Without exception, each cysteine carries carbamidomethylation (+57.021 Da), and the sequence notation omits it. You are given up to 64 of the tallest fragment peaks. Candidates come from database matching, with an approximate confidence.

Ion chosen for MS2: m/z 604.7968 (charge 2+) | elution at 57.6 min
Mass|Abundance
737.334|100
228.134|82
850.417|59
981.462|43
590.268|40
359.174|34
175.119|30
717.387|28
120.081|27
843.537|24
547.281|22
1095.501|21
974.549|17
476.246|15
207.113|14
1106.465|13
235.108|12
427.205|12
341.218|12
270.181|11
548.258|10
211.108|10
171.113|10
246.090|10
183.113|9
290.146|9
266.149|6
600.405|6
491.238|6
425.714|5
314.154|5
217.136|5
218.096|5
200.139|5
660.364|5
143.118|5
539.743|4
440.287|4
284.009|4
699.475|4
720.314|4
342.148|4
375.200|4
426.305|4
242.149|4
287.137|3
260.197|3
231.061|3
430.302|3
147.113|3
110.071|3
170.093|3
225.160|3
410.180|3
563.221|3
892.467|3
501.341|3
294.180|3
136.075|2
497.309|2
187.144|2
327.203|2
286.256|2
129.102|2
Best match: INMLFYHDR
Conf.: 0.99
Alternatives: nothing close
Modifications: none | Explained intensity: 65% | Bond coverage: 8 of 8 | Species: Homo sapiens | Order taken from the database: none
Peak assignments:
* 110.071 = H immonium
* 120.081 = F immonium
* 136.075 = Y immonium
* 175.119 = y(1)+
* 200.139 = a(2)+
* 211.108 = b(2)-NH3+
* 218.096 = int. NM-CO
* 228.134 = b(2)+
* 246.090 = int. NM
* 290.146 = y(2)+
* 342.148 = b(3)-NH3+
* 359.174 = b(3)+
* 410.180 = y(3)-NH3+
* 425.714 = y(6)++
* 427.205 = y(3)+
* 491.238 = y(7)++
* 539.743 = y(8)-NH3++
* 548.258 = y(8)++
* 563.221 = int. FYHD
* 590.268 = y(4)+
* 720.314 = y(5)-NH3+
* 737.334 = y(5)+
* 850.417 = y(6)+
* 981.462 = y(7)+
* 1095.501 = y(8)+

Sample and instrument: The sample material stems from Homo sapiens. The spectra were recorded with HCD fragmentation.